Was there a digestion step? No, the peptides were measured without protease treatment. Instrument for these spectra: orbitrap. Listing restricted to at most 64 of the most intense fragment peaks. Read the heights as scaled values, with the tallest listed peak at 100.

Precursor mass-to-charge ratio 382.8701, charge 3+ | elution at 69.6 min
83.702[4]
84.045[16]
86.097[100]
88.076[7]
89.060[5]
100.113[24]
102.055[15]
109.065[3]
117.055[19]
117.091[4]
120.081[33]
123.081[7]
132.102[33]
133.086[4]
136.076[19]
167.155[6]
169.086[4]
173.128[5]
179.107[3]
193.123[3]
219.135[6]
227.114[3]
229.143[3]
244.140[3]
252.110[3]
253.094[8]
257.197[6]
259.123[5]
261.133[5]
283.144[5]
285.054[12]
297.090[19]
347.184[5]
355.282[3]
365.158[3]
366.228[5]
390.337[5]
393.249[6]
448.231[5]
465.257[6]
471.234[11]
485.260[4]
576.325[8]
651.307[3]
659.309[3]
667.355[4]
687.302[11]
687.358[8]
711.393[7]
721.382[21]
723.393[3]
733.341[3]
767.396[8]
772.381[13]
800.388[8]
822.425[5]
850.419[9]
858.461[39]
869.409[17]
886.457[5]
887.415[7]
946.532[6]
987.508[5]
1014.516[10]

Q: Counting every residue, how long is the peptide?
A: 9 residues long.

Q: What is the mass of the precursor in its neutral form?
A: From (m/z − 1.00728) × 3 we get 1145.588 Da.

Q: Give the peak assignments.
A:
| m/z | ion |
|---|---|
| 132.10 | y1+ |
| 244.14 | b2+ |
| 448.23 | b4+ |
| 576.33 | b5+ |
| 886.46 | b7+ |
| 227.11 | b2-NH3+ |
| 721.38 | b6-H2O+ |
| 858.46 | a7+ |
| 84.05 | E-H2O immonium |
| 86.10 | L/I immonium |
| 102.06 | E immonium |
| 120.08 | F immonium |
| 136.08 | Y immonium |

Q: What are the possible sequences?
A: SRFGKYFEI - 99%

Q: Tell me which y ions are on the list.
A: y1.

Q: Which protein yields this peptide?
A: Unconventional myosin-If (MYO1F, O00160), residues 166 to 174 (shared; other genes: 1).